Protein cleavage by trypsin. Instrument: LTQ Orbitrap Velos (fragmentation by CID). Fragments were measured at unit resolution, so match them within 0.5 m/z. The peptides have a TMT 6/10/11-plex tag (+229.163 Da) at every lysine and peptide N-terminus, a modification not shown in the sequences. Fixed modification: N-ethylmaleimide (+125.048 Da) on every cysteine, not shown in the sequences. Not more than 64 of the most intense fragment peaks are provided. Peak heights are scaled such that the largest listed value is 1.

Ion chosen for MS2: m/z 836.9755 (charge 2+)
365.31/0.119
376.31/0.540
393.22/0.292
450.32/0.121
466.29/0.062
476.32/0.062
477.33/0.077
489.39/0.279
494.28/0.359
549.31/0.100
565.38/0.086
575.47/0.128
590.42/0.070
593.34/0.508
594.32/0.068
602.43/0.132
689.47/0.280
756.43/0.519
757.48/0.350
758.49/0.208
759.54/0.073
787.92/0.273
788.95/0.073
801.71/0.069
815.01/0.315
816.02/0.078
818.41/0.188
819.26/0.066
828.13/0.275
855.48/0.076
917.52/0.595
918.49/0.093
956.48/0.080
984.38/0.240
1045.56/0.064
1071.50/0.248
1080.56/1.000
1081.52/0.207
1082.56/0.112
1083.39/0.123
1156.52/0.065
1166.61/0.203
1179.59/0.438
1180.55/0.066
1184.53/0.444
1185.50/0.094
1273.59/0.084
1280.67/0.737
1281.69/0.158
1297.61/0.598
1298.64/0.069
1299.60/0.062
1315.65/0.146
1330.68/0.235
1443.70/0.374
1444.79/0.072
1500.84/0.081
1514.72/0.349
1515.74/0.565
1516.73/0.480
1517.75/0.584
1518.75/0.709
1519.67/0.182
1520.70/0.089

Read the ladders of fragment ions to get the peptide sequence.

The 2+ precursor at m/z 836.9755 corresponds to a neutral mass of 1671.936 Da.

y-ion series, C-terminus onward, starting at 19.018 (water plus a proton):
y1 376.31: +357.29 = K(+229.16)
y2 489.39: +113.08 = L/I
y3 602.43: +113.04 = L/I
y4 689.47: +87.04 = S
y5 917.52: +228.05 = C(+125.05)
y6 1080.56: +163.04 = Y
y7 1179.59: +99.03 = V
y8 1280.67: +101.08 = T
Interval from the last y ion to the full peptide (MH+): 392.27 = Y with the terminal +229.16

b ions, from the N-terminus, starting at a proton (1.007):
b1 393.22: +392.21 = Y with the terminal +229.16
b2 494.28: +101.06 = T
b3 593.34: +99.06 = V
b4 756.43: +163.09 = Y
b5 984.38: +227.95 = C(+125.05)
b6 1071.50: +87.12 = S
b7 1184.53: +113.03 = L/I
b8 1297.61: +113.08 = L/I
Going from the last b ion to the whole peptide (MH+ minus water): 357.32 = K(+229.16)

For the matched peptide, YTVYCSLIK, the calculated mass is 1671.931 Da. Caveat: nothing in these steps tells L from I.

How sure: 99%
Annotation:
- 376.31: y_1
- 489.39: y_2
- 602.43: y_3
- 689.47: y_4
- 917.52: y_5
- 1080.56: y_6
- 1179.59: y_7
- 590.42: y_7^2
- 1280.67: y_8
- 393.22: b_1
- 494.28: b_2
- 593.34: b_3
- 756.43: b_4
- 984.38: b_5
- 1071.50: b_6
- 1184.53: b_7
- 1297.61: b_8
- 450.32: y_5-H2O^2
- 476.32: b_2-H2O
- 477.33: b_2-NH3
- 575.47: b_3-H2O
- 1166.61: b_7-H2O
- 365.31: a_1
- 466.29: a_2
- 565.38: a_3
- 956.48: a_5
- 1156.52: a_7
- 828.13: precursor-H2O^2
- 594.32: b_3+i
- 918.49: y_5+i
- 1081.52: y_6+i
- 1180.55: y_7+i
- 1185.50: b_7+i
- 1281.69: y_8+i
- 1298.64: b_8+i